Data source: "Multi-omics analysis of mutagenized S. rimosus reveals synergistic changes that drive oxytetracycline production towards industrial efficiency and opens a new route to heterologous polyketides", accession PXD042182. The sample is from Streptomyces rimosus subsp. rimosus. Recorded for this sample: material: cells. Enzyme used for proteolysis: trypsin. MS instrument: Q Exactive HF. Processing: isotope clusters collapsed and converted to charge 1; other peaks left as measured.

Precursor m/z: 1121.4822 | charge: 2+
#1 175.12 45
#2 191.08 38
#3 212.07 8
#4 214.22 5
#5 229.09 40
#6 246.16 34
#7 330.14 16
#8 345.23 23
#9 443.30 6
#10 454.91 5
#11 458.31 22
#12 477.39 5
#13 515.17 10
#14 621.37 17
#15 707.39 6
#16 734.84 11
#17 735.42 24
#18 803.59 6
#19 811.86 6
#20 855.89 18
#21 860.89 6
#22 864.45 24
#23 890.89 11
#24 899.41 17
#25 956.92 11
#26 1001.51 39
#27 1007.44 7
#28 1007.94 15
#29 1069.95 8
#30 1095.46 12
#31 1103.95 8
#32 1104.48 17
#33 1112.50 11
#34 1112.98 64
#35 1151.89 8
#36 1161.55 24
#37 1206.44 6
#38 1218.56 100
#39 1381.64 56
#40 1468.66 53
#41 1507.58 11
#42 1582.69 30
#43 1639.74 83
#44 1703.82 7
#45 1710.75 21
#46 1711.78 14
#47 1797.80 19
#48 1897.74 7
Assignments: 1218.56 y10 | 1639.74 y14 | 1112.98 prec-NH3++ | 1381.64 y11 | 1468.66 y12 | 175.12 y1 | 229.09 b2 | 1001.51 y8 | 246.16 y2 | 864.45 y7 | 1161.55 y9 | 735.42 y6 | 345.23 y3 | 458.31 y4 | 1710.75 y15 | 1797.80 y16 | 855.89 y15++ | 621.37 y5 | 899.41 y16++ | 330.14 b3 | 956.92 y17++ | 734.84 y12++ | 890.89 y16-NH3++ | 515.17 b5-NH3 | 212.07 b2-NH3 | 1897.74 b17 | 1007.44 y18++ | 811.86 y14-NH3++
Ranking:
1) NNTDSAGNSYGC[Carbamidomethyl]HENYLVAR (99%)
Mods: carbamidomethylation on C12; Molecular formula: C91H136N30O35S; Calculated mass: 2240.9505 Da; Intensity explained: 78%; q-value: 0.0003; Residues whose order the peaks leave open: G7-N8